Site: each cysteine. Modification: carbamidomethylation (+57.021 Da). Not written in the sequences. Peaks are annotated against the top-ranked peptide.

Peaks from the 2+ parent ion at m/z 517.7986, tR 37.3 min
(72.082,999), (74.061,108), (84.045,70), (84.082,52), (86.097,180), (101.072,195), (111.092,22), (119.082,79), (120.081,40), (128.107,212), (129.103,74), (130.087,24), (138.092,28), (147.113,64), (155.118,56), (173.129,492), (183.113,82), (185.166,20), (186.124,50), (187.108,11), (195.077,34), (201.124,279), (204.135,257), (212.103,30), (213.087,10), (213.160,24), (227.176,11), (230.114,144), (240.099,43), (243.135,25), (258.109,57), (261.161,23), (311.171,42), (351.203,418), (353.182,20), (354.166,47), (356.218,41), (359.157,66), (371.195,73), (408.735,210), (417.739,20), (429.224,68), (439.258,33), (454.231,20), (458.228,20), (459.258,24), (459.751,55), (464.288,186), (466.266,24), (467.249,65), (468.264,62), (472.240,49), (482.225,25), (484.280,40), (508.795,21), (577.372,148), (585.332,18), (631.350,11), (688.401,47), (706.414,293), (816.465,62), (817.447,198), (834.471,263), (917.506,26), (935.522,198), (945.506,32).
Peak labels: 147.113 y1, 204.135 y2, 351.203 y3, 464.288 y4, 577.372 y5, 706.414 y6, 834.471 y7, 417.739 y7++, 935.522 y8, 468.264 y8++, 201.124 b2, 458.228 b4, 129.103 y1-H2O, 130.087 y1-NH3, 186.124 y2-H2O, 187.108 y2-NH3, 688.401 y6-H2O, 816.465 y7-H2O, 817.447 y7-NH3, 408.735 y7-H2O++, 917.506 y8-H2O, 459.258 y8-H2O++, 459.751 y8-NH3++, 183.113 b2-H2O, 311.171 b3-H2O, 173.129 a2, 508.795 precursor-H2O++, 212.103 int TQ-H2O, 227.176 int LL, 230.114 int TQ, 240.099 int QE-H2O, 243.135 int EL, 258.109 int QE, 261.161 int LF, 353.182 int QEL-H2O, 356.218 int ELL, 359.157 int TQE, 371.195 int QEL, 472.240 int TQEL, 484.280 int QELL, 72.082 immonium V, 74.061 immonium T, 84.045 immonium E-H2O, 84.082 immonium K-NH3, 86.097 immonium L/I, 101.072 immonium Q, 120.081 immonium F
ID: VTQELLFGK (near certain, 99%)
Modifications: none
Monoisotopic mass: 1033.5808 Da
Precursor mass error: +1.8 ppm
Intensity explained: 88%
Neutral mass: 1033.583 Da
Stretches of unproven order: none

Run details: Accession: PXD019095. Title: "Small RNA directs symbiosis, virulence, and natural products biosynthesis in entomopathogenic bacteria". Organism(s): Photorhabdus laumondii. Proteins were proteolysed with trypsin. These spectra were measured on Q Exactive.